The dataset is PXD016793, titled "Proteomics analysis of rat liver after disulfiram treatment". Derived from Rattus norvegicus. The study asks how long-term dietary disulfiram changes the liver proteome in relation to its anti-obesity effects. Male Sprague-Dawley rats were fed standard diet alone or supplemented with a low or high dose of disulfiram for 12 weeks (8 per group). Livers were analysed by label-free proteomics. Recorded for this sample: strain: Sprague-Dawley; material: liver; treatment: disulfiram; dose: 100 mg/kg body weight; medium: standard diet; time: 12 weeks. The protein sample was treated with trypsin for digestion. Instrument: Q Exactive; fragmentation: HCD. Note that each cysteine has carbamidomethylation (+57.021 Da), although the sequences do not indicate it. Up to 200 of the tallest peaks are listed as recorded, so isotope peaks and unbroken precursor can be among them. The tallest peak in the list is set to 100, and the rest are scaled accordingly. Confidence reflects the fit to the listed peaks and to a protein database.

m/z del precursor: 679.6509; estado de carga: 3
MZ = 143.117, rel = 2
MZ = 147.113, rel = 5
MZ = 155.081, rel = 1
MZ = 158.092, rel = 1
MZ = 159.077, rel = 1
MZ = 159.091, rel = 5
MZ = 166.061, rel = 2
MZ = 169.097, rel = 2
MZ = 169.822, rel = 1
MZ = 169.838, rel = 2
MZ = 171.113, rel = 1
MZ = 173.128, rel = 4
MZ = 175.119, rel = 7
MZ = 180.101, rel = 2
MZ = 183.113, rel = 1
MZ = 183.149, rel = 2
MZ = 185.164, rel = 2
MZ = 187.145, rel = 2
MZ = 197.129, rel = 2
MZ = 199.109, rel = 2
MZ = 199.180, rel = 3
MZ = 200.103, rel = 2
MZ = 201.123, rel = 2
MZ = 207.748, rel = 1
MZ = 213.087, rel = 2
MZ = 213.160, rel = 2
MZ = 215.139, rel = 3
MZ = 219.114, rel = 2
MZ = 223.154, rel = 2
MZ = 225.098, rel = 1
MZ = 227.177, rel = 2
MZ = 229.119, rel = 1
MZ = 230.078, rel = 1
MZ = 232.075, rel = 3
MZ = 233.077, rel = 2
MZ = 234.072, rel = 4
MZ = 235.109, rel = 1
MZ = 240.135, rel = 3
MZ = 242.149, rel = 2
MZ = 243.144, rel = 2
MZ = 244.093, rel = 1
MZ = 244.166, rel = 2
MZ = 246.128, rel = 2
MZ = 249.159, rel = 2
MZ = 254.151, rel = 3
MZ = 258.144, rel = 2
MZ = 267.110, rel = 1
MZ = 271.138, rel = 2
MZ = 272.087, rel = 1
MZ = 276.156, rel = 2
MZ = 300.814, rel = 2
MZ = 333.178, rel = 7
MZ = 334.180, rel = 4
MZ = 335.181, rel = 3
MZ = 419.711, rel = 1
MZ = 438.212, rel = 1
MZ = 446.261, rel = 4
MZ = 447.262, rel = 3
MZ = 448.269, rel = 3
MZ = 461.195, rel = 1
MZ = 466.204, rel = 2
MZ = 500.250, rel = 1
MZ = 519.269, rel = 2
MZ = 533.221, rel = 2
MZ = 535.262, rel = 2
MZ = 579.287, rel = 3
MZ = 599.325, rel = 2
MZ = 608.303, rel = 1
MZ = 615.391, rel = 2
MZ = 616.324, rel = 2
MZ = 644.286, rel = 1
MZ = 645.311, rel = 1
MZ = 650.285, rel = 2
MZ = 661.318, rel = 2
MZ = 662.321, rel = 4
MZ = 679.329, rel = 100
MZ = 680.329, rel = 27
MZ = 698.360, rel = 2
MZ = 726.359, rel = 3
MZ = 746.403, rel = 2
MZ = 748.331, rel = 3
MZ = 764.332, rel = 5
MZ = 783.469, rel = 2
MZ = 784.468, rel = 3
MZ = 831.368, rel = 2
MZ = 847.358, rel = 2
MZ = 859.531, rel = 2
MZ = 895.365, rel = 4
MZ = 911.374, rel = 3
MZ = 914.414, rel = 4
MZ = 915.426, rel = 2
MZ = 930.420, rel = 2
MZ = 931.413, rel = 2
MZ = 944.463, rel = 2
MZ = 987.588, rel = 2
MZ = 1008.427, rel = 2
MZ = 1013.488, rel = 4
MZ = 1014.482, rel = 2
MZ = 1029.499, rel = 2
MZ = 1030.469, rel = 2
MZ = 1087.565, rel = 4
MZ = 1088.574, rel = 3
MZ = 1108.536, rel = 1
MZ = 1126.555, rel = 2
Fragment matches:
175.119: y1
519.269: y4
748.331: y6
895.365: y7
200.103: b2
466.204: b4
579.287: b5
726.359: b6
930.420: b8
1029.499: b9
645.311: b11^2+
158.092: y1-NH3
944.463: y8-CH4SO
438.212: a4
698.360: a6
159.091: imm. W
Putative peptide: AQEHIFGM(ox)VLM(ox)NDWSAR
How sure: good, 85%
Close rivals: AQEHIFGMVLM(ox)NDW(ox)SAR, speculative, 10%
Modified residues: oxidation on M8 and oxidation on M11
Elemental formula: C88H133N25O27S2
Precursor mass error: +3.2 ppm
Matched intensity: 12%
Bonds covered: 10 of 16
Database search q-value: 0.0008
Order not fixed by the main ion series: A1-Q2, E3-H4, G7-M8, N12-D13, W14-A16